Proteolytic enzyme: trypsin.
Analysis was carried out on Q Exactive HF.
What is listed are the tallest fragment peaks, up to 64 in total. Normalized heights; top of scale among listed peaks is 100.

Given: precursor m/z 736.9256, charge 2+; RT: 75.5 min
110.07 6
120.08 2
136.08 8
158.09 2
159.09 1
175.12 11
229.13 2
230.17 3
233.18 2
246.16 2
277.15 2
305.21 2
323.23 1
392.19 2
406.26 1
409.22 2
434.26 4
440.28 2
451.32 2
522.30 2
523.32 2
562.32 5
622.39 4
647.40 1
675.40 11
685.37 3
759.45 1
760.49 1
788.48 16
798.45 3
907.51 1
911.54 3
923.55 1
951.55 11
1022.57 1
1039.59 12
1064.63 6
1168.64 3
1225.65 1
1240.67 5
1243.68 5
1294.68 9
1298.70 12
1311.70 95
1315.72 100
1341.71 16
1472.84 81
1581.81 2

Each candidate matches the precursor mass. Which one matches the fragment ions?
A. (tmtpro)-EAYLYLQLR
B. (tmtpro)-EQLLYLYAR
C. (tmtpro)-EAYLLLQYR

B; (tmtpro)-EQLLYLYAR. Series b and y, matched ions: 3 for A, 14 for B and 3 for C.

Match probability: 0.99
Peak annotations: immonium Y 136.08 | y(1)-NH3 158.09 | y(1) 175.12 | y(2)-NH3 229.13 | y(2) 246.16 | intact tag 305.21 | y(3)-NH3 392.19 | a(1) 406.26 | y(3) 409.22 | b(1) 434.26 | y(4) 522.30 | b(2) 562.32 | a(3) 647.40 | b(3) 675.40 | y(5) 685.37 | a(4) 760.49 | b(4) 788.48 | y(6) 798.45 | y(7) 911.54 | a(5) 923.55 | b(5) 951.55 | y(8)-NH3 1022.57 | y(8) 1039.59 | b(6) 1064.63 | precursor 1472.84